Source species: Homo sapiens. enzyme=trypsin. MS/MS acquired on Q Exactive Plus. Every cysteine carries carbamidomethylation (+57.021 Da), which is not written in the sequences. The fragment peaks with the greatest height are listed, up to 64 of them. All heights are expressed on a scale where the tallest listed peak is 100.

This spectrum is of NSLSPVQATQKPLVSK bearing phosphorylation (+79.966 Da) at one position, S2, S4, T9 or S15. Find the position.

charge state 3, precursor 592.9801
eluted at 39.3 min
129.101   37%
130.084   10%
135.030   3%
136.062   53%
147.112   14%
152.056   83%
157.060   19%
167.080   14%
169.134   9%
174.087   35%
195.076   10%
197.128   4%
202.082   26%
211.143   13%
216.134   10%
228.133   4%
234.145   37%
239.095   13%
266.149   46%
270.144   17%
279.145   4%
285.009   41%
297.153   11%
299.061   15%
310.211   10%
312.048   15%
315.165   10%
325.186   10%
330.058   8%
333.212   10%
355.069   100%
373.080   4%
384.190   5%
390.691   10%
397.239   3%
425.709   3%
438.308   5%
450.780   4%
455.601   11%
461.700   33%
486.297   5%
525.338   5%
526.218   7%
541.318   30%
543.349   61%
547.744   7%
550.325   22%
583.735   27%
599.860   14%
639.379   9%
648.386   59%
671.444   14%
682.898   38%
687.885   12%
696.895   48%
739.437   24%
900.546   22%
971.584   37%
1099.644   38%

A modification at S4 accounts for b2 at 202.082 and b3 at 315.165, whereas one at S2 does not. The ion evidence from y12²⁺ at 648.386, y9 at 971.584 and y10 at 1099.644 matches a modified S4 and not a modification on T9. Placement on S4 fits y5 at 543.349, y12²⁺ at 648.386 and y10 at 1099.644; placement on S15 does not. The residue carrying it is S4: NSLS(+79.97)PVQATQKPLVSK.

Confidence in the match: 0.99
Marked peaks: {"y1": 147.112, "y2": 234.145, "y3": 333.212, "y5": 543.349, "y6": 671.444, "y8": 900.546, "y8²⁺": 450.780, "y9": 971.584, "y9²⁺": 486.297, "y10": 1099.644, "y10²⁺": 550.325, "y11²⁺": 599.860, "y12²⁺": 648.386, "b2": 202.082, "b3": 315.165, "y1-H2O": 129.101, "y1-NH3": 130.084, "y2-H2O": 216.134, "y5-H2O": 525.338, "y10-H2O²⁺": 541.318, "y12-H2O²⁺": 639.379, "y13-H3PO4²⁺": 682.898, "y14-H3PO4²⁺": 739.437, "b3-H2O": 297.153, "b4-H3PO4": 384.190, "a2": 174.087, "int. PV-CO": 169.134, "int. PV": 197.128, "int. PL": 211.143, "int. VQ": 228.133, "int. PLV": 310.211, "int. PVQ": 325.186, "int. KPLV": 438.308}